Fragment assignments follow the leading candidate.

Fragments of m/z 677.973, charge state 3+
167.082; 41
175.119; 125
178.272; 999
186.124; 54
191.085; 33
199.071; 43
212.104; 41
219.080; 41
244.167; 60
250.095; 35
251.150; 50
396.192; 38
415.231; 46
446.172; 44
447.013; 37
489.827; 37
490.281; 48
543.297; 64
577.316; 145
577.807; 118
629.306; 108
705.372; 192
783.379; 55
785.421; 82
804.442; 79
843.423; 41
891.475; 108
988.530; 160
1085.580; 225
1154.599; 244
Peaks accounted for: y1 175.119 | y4 490.281 | y5 577.316 | y6 705.372 | y7 804.442 | y8 891.475 | y9 988.530 | y10 1085.580 | y10^2 543.297 | y15^2 783.379 | b2 219.080 | y11-H3PO4 1154.599 | y11-H3PO4^2 577.807 | a2 191.085 | internal GK 186.124
What it could be:
- MSM(ox)TGAGKS(ph)PPSVQSLAMR (confidence 0.85)
- M(ox)SMTGAGKS(ph)PPSVQSLAMR (confidence 0.10)
Theoretical neutral mass: 2030.8989 Da
Intensity explained: 50%
Residues the ladder does not order: M1-S2, M3-T4, G5-S9, L16-M18

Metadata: The study covers Saccharomyces cerevisiae and Homo sapiens. Conditions of this sample: extract: phosphopeptides (Fe(III)-IMAC enrichment). Spectrometer: Orbitrap Fusion Lumos.